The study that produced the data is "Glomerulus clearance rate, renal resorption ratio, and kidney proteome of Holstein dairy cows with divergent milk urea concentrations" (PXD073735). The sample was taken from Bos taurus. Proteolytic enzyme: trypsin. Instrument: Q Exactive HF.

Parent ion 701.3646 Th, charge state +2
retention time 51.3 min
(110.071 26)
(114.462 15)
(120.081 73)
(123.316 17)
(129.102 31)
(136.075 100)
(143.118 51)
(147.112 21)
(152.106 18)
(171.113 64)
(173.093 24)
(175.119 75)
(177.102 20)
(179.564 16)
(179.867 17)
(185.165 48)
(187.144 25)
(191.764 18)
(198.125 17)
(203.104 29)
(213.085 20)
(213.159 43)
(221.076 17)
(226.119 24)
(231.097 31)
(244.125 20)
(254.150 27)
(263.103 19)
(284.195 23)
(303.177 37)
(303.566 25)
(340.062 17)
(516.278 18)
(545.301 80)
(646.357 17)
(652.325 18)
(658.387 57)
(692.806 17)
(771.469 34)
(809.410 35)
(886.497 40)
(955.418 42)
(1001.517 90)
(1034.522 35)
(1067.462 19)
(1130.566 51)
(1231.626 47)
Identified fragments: 175.119 [y1], 303.177 [y2], 545.301 [y4], 658.387 [y5], 771.469 [y6], 886.497 [y7], 1001.517 [y8], 1130.566 [y9], 1231.626 [y10], 171.113 [b2], 254.150 [b3-H2O], 143.118 [a2], 173.093 [internal AT], 203.104 [internal TE-CO], 213.085 [internal TE-H2O], 231.097 [internal TE]
Assignment: VATEDDLIEIQR - 99%
Chemical formula: C59H100N16O23
Monoisotopic mass: 1400.7147 Da
Error: -0.1 ppm
Intensity explained: 47%
Bond coverage: 9 of 11
Taxon: Bos taurus
Observed mass: 1400.715 Da
Stretches of unproven order: V1-A2, E9-I10